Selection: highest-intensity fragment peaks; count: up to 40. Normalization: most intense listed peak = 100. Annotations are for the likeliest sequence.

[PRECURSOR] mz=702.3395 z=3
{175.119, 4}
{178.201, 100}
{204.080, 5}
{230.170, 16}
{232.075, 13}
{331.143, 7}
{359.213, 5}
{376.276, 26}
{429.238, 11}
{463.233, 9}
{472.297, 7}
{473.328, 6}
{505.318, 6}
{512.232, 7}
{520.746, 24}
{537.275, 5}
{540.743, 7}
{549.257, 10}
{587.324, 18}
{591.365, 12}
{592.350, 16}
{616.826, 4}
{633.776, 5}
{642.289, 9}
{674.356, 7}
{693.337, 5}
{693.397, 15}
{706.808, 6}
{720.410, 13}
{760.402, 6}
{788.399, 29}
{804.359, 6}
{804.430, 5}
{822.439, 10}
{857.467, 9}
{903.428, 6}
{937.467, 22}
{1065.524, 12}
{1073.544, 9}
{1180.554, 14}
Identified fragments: 376.28 -> y1 +K[TMT6plex], 505.32 -> y2 +E, 592.35 -> y3 +S, 693.40 -> y4 +T, 822.44 -> y5 +E, 937.47 -> y6 +D, 1065.52 -> y8 +GA, 1180.55 -> y9 +D, 359.21 -> b1 +[TMT6plex]-E, 472.30 -> b2 +L, 587.32 -> b3 +N[Deamidated], 674.36 -> b4 +S, 788.40 -> b5 +N, 463.23 -> b6^2 +H, 520.75 -> b7^2 +D, 549.26 -> b8^2 +G, 642.29 -> b10^2 +AD, 706.81 -> b11^2 +E, 804.43 -> y5-18, 512.23 -> b7-17^2, 540.74 -> b8-17^2, 633.78 -> b10-17^2, 760.40 -> a5, 230.17 -> whole tag
Peptide: [TMT6plex]-ELN[Deamidated]SNHDGADETSEK[TMT6plex] (0.99)
Modified residues: a TMT 6/10/11-plex tag on the N-terminus, deamidation on N3 and a TMT 6/10/11-plex tag on K15
Formula: C80[13C]8H139N21[15N]2O36
Calculated mass: 2103.9962 Da
Backbone bonds with an ion: 14 of 14
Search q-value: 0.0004
Species: Mus musculus
Precursor neutral mass: 2103.997 Da

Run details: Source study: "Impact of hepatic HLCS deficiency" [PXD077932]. Sample source (organism): Mus musculus. Conditions of this sample: run type: fraction series; material: liver; genotype: Hlcs floxed; time: 24 h fasted; tmt mix: eGFP-injected control and iCre-injected Hlcs liver knockout; fraction: 9. Enzymatic digestion was performed using trypsin. The measurements used Orbitrap Fusion Lumos as the mass spectrometer and HCD for fragmentation.